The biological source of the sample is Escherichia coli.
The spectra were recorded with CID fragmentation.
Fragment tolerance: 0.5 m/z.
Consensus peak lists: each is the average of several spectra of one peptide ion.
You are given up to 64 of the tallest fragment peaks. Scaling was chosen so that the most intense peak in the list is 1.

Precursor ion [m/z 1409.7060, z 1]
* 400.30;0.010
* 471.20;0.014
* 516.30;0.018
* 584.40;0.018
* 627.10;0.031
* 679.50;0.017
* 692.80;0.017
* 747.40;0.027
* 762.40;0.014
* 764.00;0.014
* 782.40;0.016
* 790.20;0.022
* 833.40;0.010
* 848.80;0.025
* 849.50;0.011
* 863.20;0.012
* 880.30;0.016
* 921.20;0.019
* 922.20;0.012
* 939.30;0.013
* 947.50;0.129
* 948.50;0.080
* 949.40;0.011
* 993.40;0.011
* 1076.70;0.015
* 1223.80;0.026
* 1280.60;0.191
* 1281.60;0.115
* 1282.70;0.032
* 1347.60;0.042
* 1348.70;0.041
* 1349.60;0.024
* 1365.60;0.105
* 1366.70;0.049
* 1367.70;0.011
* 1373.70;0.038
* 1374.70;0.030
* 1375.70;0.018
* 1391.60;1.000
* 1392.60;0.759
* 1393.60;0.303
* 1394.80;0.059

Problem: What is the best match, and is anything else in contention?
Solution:
1. EGFEVTYLAPQR [99%]

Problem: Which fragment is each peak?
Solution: y6 = 747.40, y8 +VT = 947.50, y10 +FE = 1223.80, y11 +G = 1280.60, parent-H2O = 1391.60, y8+i = 948.50, y11+i = 1281.60

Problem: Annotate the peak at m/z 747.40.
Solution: The ion y6 gives the peak at m/z 747.40; it corresponds to the last 6 residues (YLAPQR), charge 1+.

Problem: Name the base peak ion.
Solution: m/z 1391.60: parent-H2O, the whole peptide after loss of water.